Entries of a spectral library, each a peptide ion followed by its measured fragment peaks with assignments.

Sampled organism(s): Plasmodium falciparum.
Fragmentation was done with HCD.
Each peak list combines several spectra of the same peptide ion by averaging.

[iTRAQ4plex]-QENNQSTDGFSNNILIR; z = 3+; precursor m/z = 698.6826
110.072 : 17.2, 133.087 : 48.8, 136.076 : 84.0, 145.109 : 34.0 = tag ion, 171.077 : 13.6, 175.120 : 55.9 = y1,
183.150 : 13.8, 184.073 : 15.0, 202.083 : 13.3, 212.068 : 23.3, 228.136 : 15.0, 229.095 : 33.9,
273.169 : 23.7 = b1, 288.205 : 26.4 = y2, 291.217 : 97.4, 307.141 : 23.0, 315.654 : 26.8, 324.168 : 16.9,
342.179 : 13.3 = int. NNI, 395.208 : 19.3, 401.290 : 45.6 = y3, 402.214 : 19.9 = b2, 404.301 : 37.4, 405.261 : 31.2,
405.681 : 13.8, 472.201 : 14.3, 504.245 : 16.4, 508.292 : 52.0 = y9-H2O²⁺, 514.375 : 20.0 = y4, 516.257 : 36.7 = b3,
518.345 : 38.2, 556.325 : 13.6, 562.245 : 16.2, 618.287 : 16.0, 628.418 : 19.7 = y5, 630.300 : 53.1 = b4,
631.430 : 17.7, 640.827 : 18.3, 647.328 : 15.4, 649.318 : 36.4, 649.828 : 41.1, 650.337 : 26.6,
658.325 : 13.6, 732.332 : 18.9, 742.462 : 35.3 = y6, 745.474 : 14.8, 758.360 : 50.2 = b5, 780.419 : 13.1,
827.380 : 13.1 = b6-H2O, 829.495 : 100.0 = y7, 842.492 : 13.1, 845.389 : 14.2 = b6, 846.378 : 20.0, 859.518 : 24.8,
866.422 : 15.1, 920.466 : 17.9, 960.420 : 32.9, 972.601 : 15.6, 976.565 : 21.7 = y8, 1033.585 : 43.7 = y9,
1076.560 : 36.3, 1118.490 : 13.3 = b9, 1148.612 : 30.4 = y10, 1154.551 : 16.1
Certainty: 99%

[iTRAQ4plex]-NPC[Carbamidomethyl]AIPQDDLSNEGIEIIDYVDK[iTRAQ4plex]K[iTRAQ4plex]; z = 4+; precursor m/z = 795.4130
102.055 : 5.0 = Imm-E, 129.103 : 5.7, 133.086 : 8.7, 136.076 : 14.4 = Imm-Y, 143.118 : 6.8 = int. GI-CO, 145.108 : 11.7 = tag ion,
159.092 : 4.9, 171.114 : 7.1 = int. GI, 198.125 : 6.9 = int. PQ-CO, 201.124 : 6.1 = int. LS, 202.083 : 5.9 = int. SN, 213.117 : 5.1,
215.140 : 7.2 = int. IE-CO, 226.120 : 25.3 = int. PQ, 229.120 : 4.5 = int. DL, 243.135 : 8.0 = int. IE, 244.094 : 11.4 = int. QD, 259.153 : 32.6 = b1,
282.210 : 13.4 = y2²⁺, 291.216 : 23.8 = y1, 300.157 : 10.6 = int. EGI, 301.116 : 6.1 = int. NEG, 329.129 : 14.7 = int. PC[Carbamidomethyl]A, 341.147 : 19.7 = int. PQD,
359.121 : 5.0 = int. QDD, 388.149 : 4.9 = int. SNEG, 398.255 : 5.1, 425.228 : 7.9, 439.148 : 6.0, 442.214 : 10.1 = int. PC[Carbamidomethyl]AI,
456.175 : 50.8 = int. PQDD, 470.791 : 17.9 = y5²⁺, 488.244 : 4.6 = a3, 496.266 : 18.8, 516.238 : 22.8 = b3, 528.305 : 6.4 = y6²⁺,
541.265 : 7.4, 559.281 : 10.1 = a4, 561.410 : 4.7, 563.414 : 48.0 = y2, 569.259 : 8.5 = b4-H2O, 584.847 : 11.0 = y7²⁺,
587.276 : 100.0 = b4, 641.391 : 9.2 = y8²⁺, 672.365 : 11.0 = a5, 678.442 : 15.4 = y3, 700.360 : 88.5 = b5, 705.911 : 14.4 = y9²⁺,
777.511 : 10.1 = y4, 790.966 : 15.7 = y11²⁺, 827.437 : 5.2, 855.486 : 5.2 = y12²⁺, 899.378 : 5.0, 912.509 : 5.7 = y13²⁺,
940.576 : 20.7 = y5, 956.025 : 10.0 = y14²⁺, 1055.602 : 26.2 = y6, 1155.525 : 5.1 = b9, 1168.687 : 21.2 = y7, 1172.634 : 5.4,
1173.638 : 11.2, 1281.770 : 8.7 = y8, 1331.714 : 5.4, 1410.813 : 8.5 = y9
Certainty: 99%

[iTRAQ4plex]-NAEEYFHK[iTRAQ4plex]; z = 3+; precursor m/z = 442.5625
110.071 : 6.2 = Imm-H, 136.076 : 8.3 = Imm-Y, 145.109 : 14.4 = tag ion, 156.077 : 3.2, 163.119 : 2.1, 175.119 : 2.6,
186.092 : 6.5, 210.088 : 2.0, 214.641 : 3.5 = y2²⁺, 228.182 : 3.0, 230.198 : 2.5, 246.193 : 8.6,
259.152 : 6.0 = b1, 272.172 : 2.0, 274.188 : 4.0 = y1-NH3, 285.135 : 2.6 = int. FH, 289.214 : 3.4, 291.215 : 100.0 = y1,
301.200 : 4.9, 330.190 : 4.6 = b2, 348.237 : 22.3, 388.268 : 8.0, 402.248 : 2.6, 404.300 : 24.2,
410.263 : 10.9 = y2-H2O, 419.310 : 3.9, 421.291 : 5.2, 428.274 : 46.4 = y2, 431.238 : 6.0 = a3, 445.254 : 2.9,
445.290 : 5.5, 454.279 : 12.2, 459.233 : 27.4 = b3, 459.268 : 2.1, 463.264 : 14.7, 478.243 : 2.5,
484.290 : 2.0, 486.306 : 1.9, 503.369 : 6.0, 529.204 : 2.3, 534.269 : 2.3 = y7²⁺, 534.336 : 2.4,
536.284 : 8.9, 547.215 : 3.6, 551.295 : 7.7, 560.279 : 6.9 = a4, 560.319 : 3.7, 568.323 : 12.1,
575.343 : 14.0 = y3, 587.274 : 1.9, 588.275 : 65.9 = b4, 600.347 : 4.6, 610.333 : 6.6, 617.302 : 2.5,
618.396 : 4.1, 629.327 : 3.3, 650.327 : 8.4, 664.380 : 2.1, 681.406 : 9.3, 715.449 : 2.0,
723.344 : 5.9 = a5, 738.406 : 3.1 = y4, 751.339 : 14.8 = b5, 898.409 : 2.0 = b6
Certainty: 99%

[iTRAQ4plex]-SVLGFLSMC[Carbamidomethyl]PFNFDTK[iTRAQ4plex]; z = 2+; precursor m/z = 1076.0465
110.071 : 25.5, 136.076 : 20.0, 145.108 : 20.6 = tag ion, 145.114 : 15.2, 173.516 : 100.0, 183.149 : 13.5,
184.073 : 20.7, 197.128 : 12.5, 201.124 : 12.2, 211.010 : 12.7, 215.139 : 16.8, 228.183 : 18.0,
232.141 : 29.3 = b1, 270.183 : 12.5 = int. VLG, 272.161 : 27.8, 285.188 : 12.2, 291.215 : 39.2 = y1, 331.212 : 18.7 = b2,
344.147 : 13.4, 374.835 : 12.2, 384.519 : 12.2, 390.264 : 12.7, 390.325 : 13.0, 392.264 : 44.0 = y2,
415.184 : 16.5, 416.297 : 13.1 = a3, 423.995 : 16.3, 424.042 : 18.4, 424.075 : 15.7, 444.297 : 17.4 = b3,
501.318 : 35.9 = b4, 507.288 : 12.6 = y3, 520.291 : 13.3, 571.635 : 13.4, 592.279 : 15.8, 617.131 : 14.7,
620.391 : 18.5 = a5, 638.307 : 12.3, 648.388 : 33.4 = b5, 662.435 : 12.5, 684.044 : 16.3, 759.406 : 13.6,
768.397 : 12.0 = y5, 807.477 : 12.5, 825.118 : 13.9, 848.499 : 13.3 = b7, 870.896 : 12.6, 913.879 : 13.9,
943.570 : 12.3, 980.525 : 13.8, 988.920 : 12.2, 1012.523 : 19.7 = y7, 1013.535 : 20.9 = y7 M+1, 1037.217 : 12.5,
1042.513 : 16.0, 1118.001 : 12.3, 1125.628 : 16.5, 1256.709 : 13.2, 1281.278 : 12.1, 1334.638 : 13.8,
1357.910 : 12.4, 1664.473 : 12.5, 1761.061 : 13.0, 1893.918 : 13.3
Certainty: 99%

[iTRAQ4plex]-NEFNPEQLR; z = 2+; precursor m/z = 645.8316
101.071 : 4.2 = Imm-Q, 110.072 : 13.9, 136.076 : 14.7, 145.109 : 30.3 = tag ion, 145.114 : 6.2, 156.114 : 2.7,
157.109 : 2.1 = y1-H2O, 158.093 : 10.7 = y1-NH3, 162.135 : 5.5, 175.119 : 46.2 = y1, 197.129 : 2.7, 199.108 : 4.8 = int. PE-CO,
227.103 : 9.4 = int. PE, 231.158 : 7.6 = a1, 244.094 : 6.3, 244.130 : 5.5, 246.158 : 8.1, 259.153 : 29.9 = b1,
271.177 : 6.3 = y2-NH3, 288.203 : 8.5 = y2, 291.216 : 37.6, 341.147 : 3.3 = int. NPE, 355.162 : 20.5 = int. PEQ, 360.200 : 14.0 = a2,
381.225 : 5.0, 382.209 : 3.7, 388.195 : 28.3 = b2, 391.162 : 4.0 = int. EFN, 398.252 : 2.5 = y3-H2O, 399.235 : 6.0 = y3-NH3,
404.300 : 12.9, 416.262 : 22.7 = y3, 468.246 : 5.7 = int. PEQL, 469.206 : 3.3 = int. NPEQ, 490.241 : 5.7, 505.206 : 2.9,
507.270 : 9.4 = a3, 535.264 : 18.8 = b3, 545.306 : 3.9 = y4, 604.286 : 3.4, 607.322 : 2.3, 608.305 : 3.4,
621.314 : 4.4 = a4, 624.348 : 2.8 = y5-H2O, 625.331 : 15.9 = y5-NH3, 632.281 : 5.2 = b4-NH3, 636.826 : 4.8 = p-H2O²⁺, 637.320 : 12.8 = p-NH3²⁺,
642.358 : 60.6 = y5, 649.307 : 47.0 = b4, 739.375 : 11.4 = y6-NH3, 756.401 : 31.0 = y6, 767.369 : 2.4, 875.402 : 7.6 = b6,
903.470 : 36.6 = y7, 1003.462 : 4.1 = b7, 1014.503 : 3.9 = y8-H2O, 1032.512 : 28.7 = y8, 1112.507 : 2.9, 1129.530 : 12.0,
1146.555 : 100.0, 1157.524 : 4.3, 1158.527 : 6.9, 1159.528 : 7.2
Certainty: 99%